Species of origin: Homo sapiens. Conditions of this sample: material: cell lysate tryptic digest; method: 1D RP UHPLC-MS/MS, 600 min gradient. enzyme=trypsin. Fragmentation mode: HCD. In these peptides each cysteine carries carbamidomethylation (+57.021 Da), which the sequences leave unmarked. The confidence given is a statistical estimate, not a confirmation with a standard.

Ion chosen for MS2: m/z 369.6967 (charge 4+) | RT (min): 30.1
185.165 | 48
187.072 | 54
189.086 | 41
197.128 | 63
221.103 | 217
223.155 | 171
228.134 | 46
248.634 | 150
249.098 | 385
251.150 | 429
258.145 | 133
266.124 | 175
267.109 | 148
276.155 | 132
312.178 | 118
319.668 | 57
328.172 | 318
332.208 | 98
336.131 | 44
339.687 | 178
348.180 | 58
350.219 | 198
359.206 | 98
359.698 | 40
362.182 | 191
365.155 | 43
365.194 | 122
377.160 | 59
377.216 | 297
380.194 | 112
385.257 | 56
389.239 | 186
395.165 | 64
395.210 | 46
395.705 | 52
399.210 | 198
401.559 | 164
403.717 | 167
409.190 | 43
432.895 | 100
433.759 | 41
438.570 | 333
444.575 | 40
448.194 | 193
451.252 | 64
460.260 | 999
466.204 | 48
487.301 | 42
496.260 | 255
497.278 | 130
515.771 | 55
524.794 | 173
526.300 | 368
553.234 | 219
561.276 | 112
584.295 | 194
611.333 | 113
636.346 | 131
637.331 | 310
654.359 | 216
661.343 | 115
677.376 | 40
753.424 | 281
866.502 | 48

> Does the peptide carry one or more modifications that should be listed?
No modification to report.

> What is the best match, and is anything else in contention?
- GSEHQAIVQHLEK | 99%

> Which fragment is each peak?
y2-H2O at 258.145, y2 at 276.155, int. HLE-H2O at 362.182, precursor-H2O++++ at 365.194, y6++ at 377.216, int. HLE at 380.194, y3 at 389.239, int. EHQ at 395.165, y10+++ at 401.559, y7++ at 433.759, y11+++ at 444.575, int. EHQA at 466.204, y9-NH3++ at 524.794, y4 at 526.300, y5-H2O at 636.346, y5-NH3 at 637.331, y5 at 654.359, y6 at 753.424, y7 at 866.502

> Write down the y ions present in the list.
y2, y3, y4, y5, y6, y7, y10 and y11.

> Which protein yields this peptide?
Protein RRP5 homolog (PDCD11, Q14690), residues 925 to 937.